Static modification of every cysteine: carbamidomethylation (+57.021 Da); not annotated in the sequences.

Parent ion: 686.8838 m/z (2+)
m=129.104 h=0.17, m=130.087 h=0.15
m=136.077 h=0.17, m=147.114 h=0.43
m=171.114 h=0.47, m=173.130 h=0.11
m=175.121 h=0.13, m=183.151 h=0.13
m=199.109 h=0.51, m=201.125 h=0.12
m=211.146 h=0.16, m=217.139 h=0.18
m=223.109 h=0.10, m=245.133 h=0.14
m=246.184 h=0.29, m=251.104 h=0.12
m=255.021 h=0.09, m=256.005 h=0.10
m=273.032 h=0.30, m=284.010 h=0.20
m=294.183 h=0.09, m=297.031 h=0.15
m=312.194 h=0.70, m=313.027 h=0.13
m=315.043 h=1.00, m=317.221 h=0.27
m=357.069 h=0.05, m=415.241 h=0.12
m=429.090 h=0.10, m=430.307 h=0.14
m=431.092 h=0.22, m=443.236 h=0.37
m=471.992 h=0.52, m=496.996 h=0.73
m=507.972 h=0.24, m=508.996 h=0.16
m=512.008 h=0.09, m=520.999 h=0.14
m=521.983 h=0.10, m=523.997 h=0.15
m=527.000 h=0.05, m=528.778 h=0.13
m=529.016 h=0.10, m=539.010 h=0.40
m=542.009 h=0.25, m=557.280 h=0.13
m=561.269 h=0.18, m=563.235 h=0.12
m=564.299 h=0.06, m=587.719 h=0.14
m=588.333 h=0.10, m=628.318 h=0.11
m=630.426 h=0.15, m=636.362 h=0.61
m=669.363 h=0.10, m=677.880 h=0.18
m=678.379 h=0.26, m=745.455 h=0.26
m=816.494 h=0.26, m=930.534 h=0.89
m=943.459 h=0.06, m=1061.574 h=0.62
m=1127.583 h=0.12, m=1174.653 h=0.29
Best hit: TPLMNADSILAVK
Reliability: very strong
Calculated monoisotopic mass: 1371.7432 Da
Precursor error: +7.2 ppm
Bonds covered: 11 of 12
Taxon: Homo sapiens
Measured neutral mass: 1371.753 Da
Order not shown by the fragments: S8-I9
Identified fragments:
m=129.104 h=0.17 [y1-H2O], m=130.087 h=0.15 [y1-NH3]
m=136.077 h=0.17 [?], m=147.114 h=0.43 [y1]
m=171.114 h=0.47 [a2], m=173.130 h=0.11 [int SI-CO]
m=175.121 h=0.13 [?], m=183.151 h=0.13 [int PL-CO]
m=199.109 h=0.51 [b2], m=201.125 h=0.12 [int SI]
m=211.146 h=0.16 [int PL], m=217.139 h=0.18 [int LM-CO]
m=223.109 h=0.10 [?], m=245.133 h=0.14 [int LM]
m=246.184 h=0.29 [y2], m=251.104 h=0.12 [?]
m=255.021 h=0.09 [?], m=256.005 h=0.10 [?]
m=273.032 h=0.30 [?], m=284.010 h=0.20 [?]
m=294.183 h=0.09 [b3-H2O], m=297.031 h=0.15 [?]
m=312.194 h=0.70 [b3], m=313.027 h=0.13 [?]
m=315.043 h=1.00 [?], m=317.221 h=0.27 [y3]
m=357.069 h=0.05 [?], m=415.241 h=0.12 [a4]
m=429.090 h=0.10 [?], m=430.307 h=0.14 [y4]
m=431.092 h=0.22 [?], m=443.236 h=0.37 [b4]
m=471.992 h=0.52 [?], m=496.996 h=0.73 [?]
m=507.972 h=0.24 [?], m=508.996 h=0.16 [?]
m=512.008 h=0.09 [?], m=520.999 h=0.14 [?]
m=521.983 h=0.10 [?], m=523.997 h=0.15 [?]
m=527.000 h=0.05 [?], m=528.778 h=0.13 [?]
m=529.016 h=0.10 [?], m=539.010 h=0.40 [?]
m=542.009 h=0.25 [?], m=557.280 h=0.13 [b5]
m=561.269 h=0.18 [?], m=563.235 h=0.12 [?]
m=564.299 h=0.06 [?], m=587.719 h=0.14 [?]
m=588.333 h=0.10 [?], m=628.318 h=0.11 [b6]
m=630.426 h=0.15 [y6], m=636.362 h=0.61 [y12(2+)]
m=669.363 h=0.10 [?], m=677.880 h=0.18 [p-H2O(2+)]
m=678.379 h=0.26 [p-H2O(2+) iso1], m=745.455 h=0.26 [y7]
m=816.494 h=0.26 [y8], m=930.534 h=0.89 [y9]
m=943.459 h=0.06 [b9], m=1061.574 h=0.62 [y10]
m=1127.583 h=0.12 [b11], m=1174.653 h=0.29 [y11]

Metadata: Organism(s): Homo sapiens. The data were collected using HCD fragmentation.